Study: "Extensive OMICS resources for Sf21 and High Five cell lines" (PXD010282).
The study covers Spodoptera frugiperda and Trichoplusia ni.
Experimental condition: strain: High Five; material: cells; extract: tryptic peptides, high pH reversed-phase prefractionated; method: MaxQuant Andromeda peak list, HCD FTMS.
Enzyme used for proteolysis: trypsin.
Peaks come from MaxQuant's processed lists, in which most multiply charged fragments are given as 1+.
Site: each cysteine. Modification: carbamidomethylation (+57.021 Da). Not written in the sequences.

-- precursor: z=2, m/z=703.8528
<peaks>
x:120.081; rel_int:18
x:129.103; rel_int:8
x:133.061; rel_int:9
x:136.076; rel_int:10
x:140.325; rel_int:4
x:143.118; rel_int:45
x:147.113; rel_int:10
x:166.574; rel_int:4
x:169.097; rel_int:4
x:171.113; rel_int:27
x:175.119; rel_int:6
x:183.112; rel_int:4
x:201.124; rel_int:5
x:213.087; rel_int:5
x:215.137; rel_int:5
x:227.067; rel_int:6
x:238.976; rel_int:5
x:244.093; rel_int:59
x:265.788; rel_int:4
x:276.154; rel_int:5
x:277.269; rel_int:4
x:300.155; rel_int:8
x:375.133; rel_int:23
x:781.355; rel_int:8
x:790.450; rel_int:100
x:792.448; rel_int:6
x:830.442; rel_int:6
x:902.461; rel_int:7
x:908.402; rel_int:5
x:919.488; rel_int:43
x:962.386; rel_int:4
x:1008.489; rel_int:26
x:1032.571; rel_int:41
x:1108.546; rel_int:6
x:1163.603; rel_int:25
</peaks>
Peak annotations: 136.076: immonium Y; 175.119: y1; 227.067: b2-NH3; 244.093: b2; 375.133: b3; 790.450: y6; 902.461: y7-NH3; 919.488: y7; 1032.571: y8; 1163.603: y9
First choice: DQMLEPYLLER [99%]
Modifications: none | Chemical formula: C62H99N15O20S | Cleavages seen: 5 of 10 | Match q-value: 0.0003 | Organism: Trichoplusia ni | Precursor neutral mass: 1405.691 Da